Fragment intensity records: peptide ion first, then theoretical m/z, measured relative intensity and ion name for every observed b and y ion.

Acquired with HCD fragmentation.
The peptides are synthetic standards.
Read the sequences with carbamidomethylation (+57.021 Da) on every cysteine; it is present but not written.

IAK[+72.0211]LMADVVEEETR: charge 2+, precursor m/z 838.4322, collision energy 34
1562.773 → 4 y(13)
1491.736 → 9 y(12)
1291.620 → 72 y(11)
1178.536 → 95 y(10)
1047.495 → 64 y(9)
976.458 → 38 y(8)
861.431 → 34 y(7)
762.363 → 24 y(6)
663.294 → 14 y(5)
534.252 → 12 y(4)
498.329 → 8 b(4)
405.209 → 7 y(3)
385.245 → 100 b(3)
276.167 → 14 y(2)
185.128 → 9 b(2)
175.119 → 24 y(1)

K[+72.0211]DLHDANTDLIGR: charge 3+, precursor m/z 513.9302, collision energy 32
1195.559 → 2 b(10)
1111.549 → 1 y(10)
1082.475 → 16 b(9)
974.490 → 4 y(9)
967.448 → 2 b(8)
866.400 → 25 b(7)
859.463 → 5 y(8)
788.426 → 9 y(7)
752.357 → 26 b(6)
681.320 → 15 b(5)
674.383 → 27 y(6)
670.334 → 4 y(12)(2+)
612.820 → 1 y(11)(2+)
598.283 → 1 b(10)(2+)
573.336 → 61 y(5)
566.293 → 11 b(4)
556.278 → 5 y(10)(2+)
541.741 → 13 b(9)(2+)
484.228 → 7 b(8)(2+)
458.309 → 91 y(4)
433.704 → 24 b(7)(2+)
430.235 → 1 y(8)(2+)
429.234 → 6 b(3)
376.682 → 12 b(6)(2+)
345.224 → 100 y(3)
341.164 → 46 b(5)(2+)
337.695 → 3 y(6)(2+)
316.150 → 15 b(2)
283.650 → 8 b(4)(2+)
232.140 → 62 y(2)
229.658 → 5 y(4)(2+)
175.119 → 15 y(1)
173.116 → 2 y(3)(2+)

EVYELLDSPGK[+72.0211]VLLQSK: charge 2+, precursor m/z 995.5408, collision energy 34
1598.900 → 6 y(14)
1469.857 → 16 y(13)
1356.773 → 47 y(12)
1243.689 → 67 y(11)
1128.662 → 60 y(10)
1041.630 → 100 y(9)
944.578 → 15 y(8)
887.556 → 7 y(7)
747.392 → 6 b(6)
687.440 → 30 y(6)
652.324 → 4 b(11)(2+)
634.308 → 27 b(5)
588.372 → 65 y(5)
521.319 → 3 y(9)(2+)
521.224 → 65 b(4)
475.287 → 50 y(4)
392.182 → 42 b(3)
362.203 → 27 y(3)
234.145 → 37 y(2)
229.118 → 59 b(2)
147.113 → 11 y(1)

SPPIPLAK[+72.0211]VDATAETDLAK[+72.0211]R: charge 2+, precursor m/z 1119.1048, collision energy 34
1842.981 → 25 y(16)
1563.826 → 11 b(15)
1561.807 → 14 y(13)
1361.691 → 16 y(12)
1262.622 → 19 y(11)
1147.595 → 33 y(10)
1076.558 → 29 y(9)
975.511 → 19 y(8)
559.356 → 46 y(4)
395.229 → 23 b(4)
282.145 → 100 b(3)
185.092 → 42 b(2)
175.119 → 94 y(1)

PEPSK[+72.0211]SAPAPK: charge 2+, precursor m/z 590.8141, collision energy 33
1083.568 → 6 y(10)
1034.515 → 1 b(10)
954.525 → 100 y(9)
937.463 → 3 b(9)
866.425 → 1 b(8)
857.473 → 21 y(8)
770.441 → 11 y(7)
769.373 → 3 b(7)
698.336 → 1 b(6)
611.304 → 1 b(5)
570.325 → 18 y(6)
542.288 → 1 y(10)(2+)
483.293 → 8 y(5)
477.766 → 87 y(9)(2+)
433.716 → 1 b(8)(2+)
429.240 → 4 y(8)(2+)
412.255 → 27 y(4)
411.187 → 1 b(4)
385.724 → 2 y(7)(2+)
349.671 → 1 b(6)(2+)
324.155 → 1 b(3)
315.203 → 3 y(3)
244.166 → 37 y(2)
242.150 → 1 y(5)(2+)
227.103 → 41 b(2)
147.113 → 3 y(1)